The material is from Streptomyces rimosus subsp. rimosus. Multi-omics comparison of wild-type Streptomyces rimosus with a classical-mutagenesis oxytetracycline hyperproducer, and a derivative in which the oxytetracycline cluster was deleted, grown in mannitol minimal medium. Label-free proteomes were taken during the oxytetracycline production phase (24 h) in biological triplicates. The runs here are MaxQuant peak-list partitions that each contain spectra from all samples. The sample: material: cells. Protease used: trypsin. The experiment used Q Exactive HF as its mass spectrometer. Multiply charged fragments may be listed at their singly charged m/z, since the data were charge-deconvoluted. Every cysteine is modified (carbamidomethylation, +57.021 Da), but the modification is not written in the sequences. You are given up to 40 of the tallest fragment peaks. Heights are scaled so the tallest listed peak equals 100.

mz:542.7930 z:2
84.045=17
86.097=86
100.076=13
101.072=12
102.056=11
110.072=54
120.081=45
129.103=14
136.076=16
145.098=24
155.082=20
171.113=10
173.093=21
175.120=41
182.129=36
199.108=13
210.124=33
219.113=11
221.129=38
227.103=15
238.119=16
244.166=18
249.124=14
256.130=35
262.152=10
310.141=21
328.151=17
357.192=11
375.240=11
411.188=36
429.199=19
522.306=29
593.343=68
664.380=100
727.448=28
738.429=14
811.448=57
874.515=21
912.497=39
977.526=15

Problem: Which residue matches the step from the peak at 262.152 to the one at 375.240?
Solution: A difference of 113.088 is observed; it matches leucine or isoleucine (L/I), residue mass 113.084.

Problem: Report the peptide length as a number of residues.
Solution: Residue count: 10.

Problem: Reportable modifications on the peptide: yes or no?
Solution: Negative.

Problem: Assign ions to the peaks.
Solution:
mz,ion
175.120,y(1)
262.152,y(2)
375.240,y(3)
522.306,y(4)
593.343,y(5)
664.380,y(6)
811.448,y(7)
912.497,y(8)
173.093,b(2)
155.082,b(2)-H2O
256.130,b(3)-H2O
145.098,a(2)
219.113,internal-FA
221.129,internal-TF-CO
249.124,internal-TF
86.097,L/I immonium
120.081,F immonium

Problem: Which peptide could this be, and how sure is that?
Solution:
1. ATTFAAFLSR, probability 99%

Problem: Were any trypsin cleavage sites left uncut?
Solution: Missed sites: 0.

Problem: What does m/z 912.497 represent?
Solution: What appears at m/z 912.497 is y(8), namely the last 8 residues (TFAAFLSR), charge 1+.